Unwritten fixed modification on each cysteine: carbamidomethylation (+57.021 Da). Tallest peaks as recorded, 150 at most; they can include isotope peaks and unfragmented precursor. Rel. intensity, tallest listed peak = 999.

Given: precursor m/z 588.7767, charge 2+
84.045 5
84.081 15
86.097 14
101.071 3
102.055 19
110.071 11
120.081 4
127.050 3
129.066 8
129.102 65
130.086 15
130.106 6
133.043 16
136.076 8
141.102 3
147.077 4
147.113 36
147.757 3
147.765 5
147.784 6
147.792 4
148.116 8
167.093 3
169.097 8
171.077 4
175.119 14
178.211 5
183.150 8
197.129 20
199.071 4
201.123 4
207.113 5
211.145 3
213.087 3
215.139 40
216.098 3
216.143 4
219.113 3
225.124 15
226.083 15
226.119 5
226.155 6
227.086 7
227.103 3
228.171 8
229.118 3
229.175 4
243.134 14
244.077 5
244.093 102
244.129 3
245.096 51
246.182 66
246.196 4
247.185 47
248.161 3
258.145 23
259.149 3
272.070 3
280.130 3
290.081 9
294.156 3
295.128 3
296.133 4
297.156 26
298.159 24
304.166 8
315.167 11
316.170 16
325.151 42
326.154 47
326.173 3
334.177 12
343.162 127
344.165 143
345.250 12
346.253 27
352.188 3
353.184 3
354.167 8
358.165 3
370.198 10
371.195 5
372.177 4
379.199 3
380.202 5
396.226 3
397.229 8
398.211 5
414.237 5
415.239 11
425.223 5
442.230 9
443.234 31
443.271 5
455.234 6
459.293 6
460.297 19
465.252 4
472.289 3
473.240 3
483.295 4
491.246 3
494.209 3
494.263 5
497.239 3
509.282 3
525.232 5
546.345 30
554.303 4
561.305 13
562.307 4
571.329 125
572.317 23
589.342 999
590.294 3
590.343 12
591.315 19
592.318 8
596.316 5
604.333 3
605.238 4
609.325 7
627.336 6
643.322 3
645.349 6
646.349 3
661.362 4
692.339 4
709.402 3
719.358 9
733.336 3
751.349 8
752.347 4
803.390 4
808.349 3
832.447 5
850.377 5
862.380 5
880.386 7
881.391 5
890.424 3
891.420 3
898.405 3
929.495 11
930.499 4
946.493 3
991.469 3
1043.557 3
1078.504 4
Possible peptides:
1. (+42.01)-SNVDW(+15.99)W(+15.99)PAK: 90%
Modified residues: acetylation on the N-terminus, oxidation on W5 and oxidation on W6
Calculated monoisotopic mass: 1175.5247 Da
Precursor error: +12.0 ppm
Fragment ions: y1 = 147.113; y5 = 719.358; b2 = 244.093; b3 = 343.162; y1-H2O = 129.102; y1-NH3 = 130.086; y2-NH3 = 201.123; b2-H2O = 226.083; b3-H2O = 325.151; a1 = 102.055; a2 = 216.098; a3 = 315.167; imm K-NH3 = 84.081; y1-H2O 13C = 130.106

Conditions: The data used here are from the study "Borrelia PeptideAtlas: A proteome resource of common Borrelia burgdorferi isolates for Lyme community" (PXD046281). Derived from Borreliella burgdorferi. Experimental condition: run type: fraction series; strain: B31-5A4; extract: total proteome, high pH reversed-phase fractionation; fraction: fraction 6.